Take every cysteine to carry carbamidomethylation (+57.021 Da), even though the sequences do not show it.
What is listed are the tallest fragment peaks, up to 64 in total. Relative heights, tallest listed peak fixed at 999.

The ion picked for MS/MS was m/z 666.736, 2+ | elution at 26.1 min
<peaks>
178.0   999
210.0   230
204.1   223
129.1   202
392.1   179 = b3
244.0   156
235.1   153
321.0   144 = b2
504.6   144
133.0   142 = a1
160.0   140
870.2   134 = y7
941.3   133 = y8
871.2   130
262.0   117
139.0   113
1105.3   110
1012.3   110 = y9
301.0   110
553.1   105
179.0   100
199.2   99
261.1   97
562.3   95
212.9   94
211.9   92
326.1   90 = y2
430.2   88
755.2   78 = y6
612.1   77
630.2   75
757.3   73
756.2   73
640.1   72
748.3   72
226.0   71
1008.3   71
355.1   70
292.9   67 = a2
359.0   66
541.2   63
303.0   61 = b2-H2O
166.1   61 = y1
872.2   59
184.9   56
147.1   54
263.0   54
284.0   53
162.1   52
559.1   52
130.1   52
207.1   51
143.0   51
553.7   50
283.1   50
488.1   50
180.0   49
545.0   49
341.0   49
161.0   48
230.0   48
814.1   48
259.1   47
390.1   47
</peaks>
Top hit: CCAADDKEGCF
Match confidence: 0.99
Modified residues: only the fixed ones; Elemental formula: C51H77N15O21S3; Theoretical neutral mass: 1331.4581 Da; Matched intensity: 18%; Cleavages seen: 6 of 10; Neutral mass: 1331.457 Da

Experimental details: Protein cleavage by trypsin. Fragmentation mode: HCD. Fragment m/z values are accurate only to about 0.5.